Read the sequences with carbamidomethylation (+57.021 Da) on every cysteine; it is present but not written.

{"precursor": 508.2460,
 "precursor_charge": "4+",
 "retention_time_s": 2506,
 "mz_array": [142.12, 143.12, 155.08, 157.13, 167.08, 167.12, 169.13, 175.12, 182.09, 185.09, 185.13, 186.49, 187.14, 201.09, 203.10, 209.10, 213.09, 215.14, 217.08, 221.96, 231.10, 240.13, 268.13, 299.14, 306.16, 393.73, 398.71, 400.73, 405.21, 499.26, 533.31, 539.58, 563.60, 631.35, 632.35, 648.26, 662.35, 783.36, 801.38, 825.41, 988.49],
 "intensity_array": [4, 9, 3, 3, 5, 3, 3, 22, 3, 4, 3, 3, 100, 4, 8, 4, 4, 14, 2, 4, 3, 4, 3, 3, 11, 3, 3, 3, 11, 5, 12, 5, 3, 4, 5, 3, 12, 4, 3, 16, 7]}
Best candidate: TIQAHDVGGYYYEKTER
Assignment confidence: very strong
Other possibilities: none in contention
PTMs: none
Monoisotopic mass: 2028.9541 Da
Bonds covered: 8 of 16
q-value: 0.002
Protein: Microtubule-associated protein 1B (Map1b, P15205)
Position in protein: 1888-1904
Protein's organism: Rattus norvegicus
Peaks accounted for:
187.14 a2
175.12 y1
825.41 y6
215.14 b2
533.31 y4
662.35 y5
405.21 y3
203.10 int(TE-28)
988.49 y7
539.58 y13(3+)
209.10 int(AH)
213.09 int(TE-18)
231.10 int(TE)

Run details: The sample under study is from Rattus norvegicus. Sample details: material: primary embryonic neurons; time: 7 days in vitro; treatment: TRBP antibody immunoprecipitation. Digestion of the proteins employed trypsin. Instrument | Q Exactive Plus.